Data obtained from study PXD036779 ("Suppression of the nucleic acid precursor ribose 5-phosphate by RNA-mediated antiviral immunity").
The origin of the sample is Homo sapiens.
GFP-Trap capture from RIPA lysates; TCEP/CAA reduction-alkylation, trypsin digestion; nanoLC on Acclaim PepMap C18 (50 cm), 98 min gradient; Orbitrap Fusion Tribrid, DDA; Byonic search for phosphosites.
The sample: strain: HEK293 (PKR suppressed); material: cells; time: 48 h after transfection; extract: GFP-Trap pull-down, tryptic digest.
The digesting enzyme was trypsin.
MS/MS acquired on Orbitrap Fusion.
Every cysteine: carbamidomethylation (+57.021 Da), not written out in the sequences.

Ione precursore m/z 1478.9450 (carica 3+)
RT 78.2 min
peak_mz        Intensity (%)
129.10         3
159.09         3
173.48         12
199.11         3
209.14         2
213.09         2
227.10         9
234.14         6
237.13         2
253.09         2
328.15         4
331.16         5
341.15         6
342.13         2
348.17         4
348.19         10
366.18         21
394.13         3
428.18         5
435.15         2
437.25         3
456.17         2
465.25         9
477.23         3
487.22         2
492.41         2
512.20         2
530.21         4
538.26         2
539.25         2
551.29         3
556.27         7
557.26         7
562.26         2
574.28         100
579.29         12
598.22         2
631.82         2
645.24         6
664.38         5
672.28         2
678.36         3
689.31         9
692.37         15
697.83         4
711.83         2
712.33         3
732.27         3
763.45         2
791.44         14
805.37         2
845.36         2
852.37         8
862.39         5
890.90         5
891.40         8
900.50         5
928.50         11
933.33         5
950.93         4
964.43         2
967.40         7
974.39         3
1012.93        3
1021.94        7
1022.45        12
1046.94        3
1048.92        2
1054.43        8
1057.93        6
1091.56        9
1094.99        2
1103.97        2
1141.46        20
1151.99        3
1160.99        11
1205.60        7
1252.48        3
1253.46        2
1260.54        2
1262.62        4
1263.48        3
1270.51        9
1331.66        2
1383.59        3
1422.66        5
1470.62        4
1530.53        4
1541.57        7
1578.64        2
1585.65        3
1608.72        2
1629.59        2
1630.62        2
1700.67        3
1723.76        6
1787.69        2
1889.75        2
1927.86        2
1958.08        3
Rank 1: LDHVNIVHYNGCWDGFDYDPETSDDSLESSDYDPENSK - 0.99
Mods: only the fixed ones; Molecular formula: C190H264N48O74S; Monoisotopic mass: 4433.8091 Da; Matched intensity: 84%; Bond coverage: 30 of 37; Protein match: Interferon-induced, double-stranded RNA-activated protein kinase (EIF2AK2, P19525); Location: 315-352; Organism: Homo sapiens
Explained peaks:
ion	m/z
y1-18	129.10
immonium W	159.09
int PE-28	199.11
int HV-28	209.14
int DP	213.09
int PE	227.10
y2	234.14
int HV	237.13
int DH	253.09
int PET	328.15
y3-17	331.16
int PEN	341.15
int DPE	342.13
b3-18	348.17
y3	348.19
b3	366.18
int DYD	394.13
int PENS	428.18
int DGFD	435.15
a4	437.25
int DPEN	456.17
b4	465.25
y4	477.23
int PETSD	530.21
a5	551.29
y5-18	556.27
y5-17	557.26
b5-17	562.26
y5	574.28
b5	579.29
b11^2+	631.82
int PETSDD	645.24
a6	664.38
y6-17	672.28
y6	689.31
b6	692.37
b12^2+	711.83
b12^2+ 13C	712.33
a7	763.45
b7	791.44
y7	852.37
b14^2+	862.39
b15^2+	890.90
b15^2+ 13C	891.40
a8	900.50
b8	928.50
b16^2+	964.43
y8	967.40
b17-18^2+	1012.93
b17^2+	1021.94
b17^2+ 13C	1022.45
y19-18^2+	1048.92
y9	1054.43
y19^2+	1057.93
b9	1091.56
y10	1141.46
b19-18^2+	1151.99
b19^2+	1160.99
b10	1205.60
b11	1262.62
y11	1270.51
y12	1383.59
b12	1422.66
y13	1470.62
y14	1585.65
b13	1608.72
y15	1700.67
b14	1723.76
b16	1927.86